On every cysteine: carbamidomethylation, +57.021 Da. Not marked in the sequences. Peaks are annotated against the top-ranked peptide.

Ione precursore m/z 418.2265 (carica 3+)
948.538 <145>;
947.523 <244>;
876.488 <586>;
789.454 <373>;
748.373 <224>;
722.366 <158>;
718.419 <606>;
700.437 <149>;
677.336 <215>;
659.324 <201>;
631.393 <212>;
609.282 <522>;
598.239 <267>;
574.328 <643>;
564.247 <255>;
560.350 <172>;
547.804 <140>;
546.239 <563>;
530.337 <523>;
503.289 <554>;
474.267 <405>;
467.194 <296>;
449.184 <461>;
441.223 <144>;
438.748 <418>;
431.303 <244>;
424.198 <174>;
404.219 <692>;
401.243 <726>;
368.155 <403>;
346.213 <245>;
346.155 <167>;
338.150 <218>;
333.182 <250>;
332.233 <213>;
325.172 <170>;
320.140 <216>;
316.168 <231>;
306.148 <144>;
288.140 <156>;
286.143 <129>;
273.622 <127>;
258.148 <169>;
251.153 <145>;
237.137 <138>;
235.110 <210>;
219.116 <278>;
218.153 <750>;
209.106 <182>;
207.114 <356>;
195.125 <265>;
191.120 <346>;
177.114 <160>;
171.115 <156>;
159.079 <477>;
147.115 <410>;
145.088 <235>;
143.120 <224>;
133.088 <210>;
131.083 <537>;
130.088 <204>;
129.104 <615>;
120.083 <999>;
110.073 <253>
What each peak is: 147.115 -> y1, 332.233 -> y3, 431.303 -> y4, 560.350 -> y5, 718.419 -> y7, 789.454 -> y8, 876.488 -> y9, 438.748 -> y9(2+), 947.523 -> y10, 474.267 -> y10(2+), 547.804 -> y11(2+), 159.079 -> b2, 306.148 -> b3, 129.104 -> y1-H2O, 130.088 -> y1-NH3, 288.140 -> b3-H2O, 131.083 -> a2, 286.143 -> internal-EVG, 120.083 -> imm F
Putative IDs:
1) ASFASASAEVGKK [99%]
Molecular formula: C54H89N15O19
Calculated monoisotopic mass: 1251.6459 Da
Share of listed intensity explained: 35%
Cleavages seen: 9 of 12
Protein: Ribosomal RNA-processing protein 8 (RRP8, O43159)
Organism: Homo sapiens
Observed mass: 1251.658 Da
Order not shown by the fragments: A1-S2, S7-A8, G11-K12

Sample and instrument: Sample species: Homo sapiens. The digesting enzyme was trypsin. Fragmentation technique: HCD.